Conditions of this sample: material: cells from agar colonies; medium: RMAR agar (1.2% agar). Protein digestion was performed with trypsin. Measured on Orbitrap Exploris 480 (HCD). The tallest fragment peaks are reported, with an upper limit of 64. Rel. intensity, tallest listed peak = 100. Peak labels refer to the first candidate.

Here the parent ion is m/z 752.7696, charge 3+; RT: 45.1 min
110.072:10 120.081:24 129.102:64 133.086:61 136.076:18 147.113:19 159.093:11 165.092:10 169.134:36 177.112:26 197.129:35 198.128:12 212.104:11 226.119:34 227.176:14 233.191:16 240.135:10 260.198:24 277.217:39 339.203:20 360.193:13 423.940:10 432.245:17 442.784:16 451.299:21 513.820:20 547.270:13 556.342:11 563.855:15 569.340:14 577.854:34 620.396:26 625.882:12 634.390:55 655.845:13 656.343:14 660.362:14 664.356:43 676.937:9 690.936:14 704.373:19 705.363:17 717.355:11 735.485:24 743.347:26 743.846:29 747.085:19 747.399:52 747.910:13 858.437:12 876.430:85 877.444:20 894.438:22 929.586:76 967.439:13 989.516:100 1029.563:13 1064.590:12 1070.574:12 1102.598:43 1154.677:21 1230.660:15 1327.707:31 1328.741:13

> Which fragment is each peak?
y1 +K: 147.113
y2 +I: 260.198
y4 +GD: 432.245
y5 +D: 547.270
y6 +I: 660.362
y7 +S: 747.399
y8 +E: 876.430
y9 +L: 989.516
y10 +I: 1102.598
y11 +Q: 1230.660
y12 +P: 1327.707
y12 2+: 664.356
y19 2+: 1064.590
b5: 556.342
b8 +LLF: 929.586
b9 2+ +P: 513.820
b10 +Q: 1154.677
b10 2+: 577.854
b11 2+ +I: 634.390
b12 2+ +L: 690.936
y1-H2O: 129.102
y8-H2O: 858.437
y12-NH3 2+: 655.845
b2-H2O: 240.135
b3-H2O 2+: 177.112
b10-NH3 2+: 569.340
b11-NH3 2+: 625.882
precursor-NH3 3+: 747.085
int PQ: 226.119
int LL: 227.176
int PQI: 339.203
F immonium: 120.081
y12-NH3 2+ M+1: 656.343

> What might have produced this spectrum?
KELGKLLFPQILESIDGDIK [99%]

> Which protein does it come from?
Amidophosphoribosyltransferase (Celly_1248, F0RGP7, Cellulophaga lytica), residues 340 to 359.

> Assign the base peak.
m/z 989.516 is due to y9, that is, the last 9 residues (LESIDGDIK), charge 1+.

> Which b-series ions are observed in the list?
b5, b8, b9, b10, b11 and b12.